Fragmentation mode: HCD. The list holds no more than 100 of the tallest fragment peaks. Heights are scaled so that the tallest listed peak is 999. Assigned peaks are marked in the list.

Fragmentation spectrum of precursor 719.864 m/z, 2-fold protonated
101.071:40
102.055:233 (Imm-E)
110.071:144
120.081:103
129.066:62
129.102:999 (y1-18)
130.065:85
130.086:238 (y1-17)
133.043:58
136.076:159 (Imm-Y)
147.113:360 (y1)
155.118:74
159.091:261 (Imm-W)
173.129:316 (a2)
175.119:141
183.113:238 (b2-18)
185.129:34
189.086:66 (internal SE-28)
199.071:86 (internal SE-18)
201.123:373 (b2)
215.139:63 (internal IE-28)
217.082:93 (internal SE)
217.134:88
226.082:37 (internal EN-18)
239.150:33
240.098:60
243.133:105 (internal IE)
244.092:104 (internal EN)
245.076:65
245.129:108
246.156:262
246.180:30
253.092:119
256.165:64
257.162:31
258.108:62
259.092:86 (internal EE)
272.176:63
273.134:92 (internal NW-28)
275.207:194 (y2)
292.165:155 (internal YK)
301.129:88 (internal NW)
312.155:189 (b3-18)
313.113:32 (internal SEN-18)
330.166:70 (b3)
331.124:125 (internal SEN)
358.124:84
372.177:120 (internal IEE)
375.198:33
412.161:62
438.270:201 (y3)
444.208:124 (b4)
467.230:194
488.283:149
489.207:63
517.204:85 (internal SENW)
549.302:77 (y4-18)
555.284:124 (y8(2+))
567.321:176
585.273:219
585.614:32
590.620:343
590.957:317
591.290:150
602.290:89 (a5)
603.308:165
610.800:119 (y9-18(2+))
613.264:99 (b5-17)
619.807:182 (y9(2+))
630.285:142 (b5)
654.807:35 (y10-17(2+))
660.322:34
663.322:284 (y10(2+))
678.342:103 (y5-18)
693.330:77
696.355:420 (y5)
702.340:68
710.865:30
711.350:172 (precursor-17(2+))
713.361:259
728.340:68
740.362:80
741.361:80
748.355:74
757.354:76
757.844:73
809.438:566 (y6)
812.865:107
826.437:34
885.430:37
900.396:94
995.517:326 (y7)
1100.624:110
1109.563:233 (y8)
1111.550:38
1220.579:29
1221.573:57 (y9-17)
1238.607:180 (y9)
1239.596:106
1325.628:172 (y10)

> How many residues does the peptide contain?
11 residues long.

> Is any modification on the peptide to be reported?
No, nothing to report.

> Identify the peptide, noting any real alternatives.
LSENWIEEYKK
ID confidence: confident

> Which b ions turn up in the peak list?
b2, b3, b4 and b5.

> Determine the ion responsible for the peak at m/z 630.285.
m/z 630.285 = b5; the first 5 residues (LSENW), charge 1+.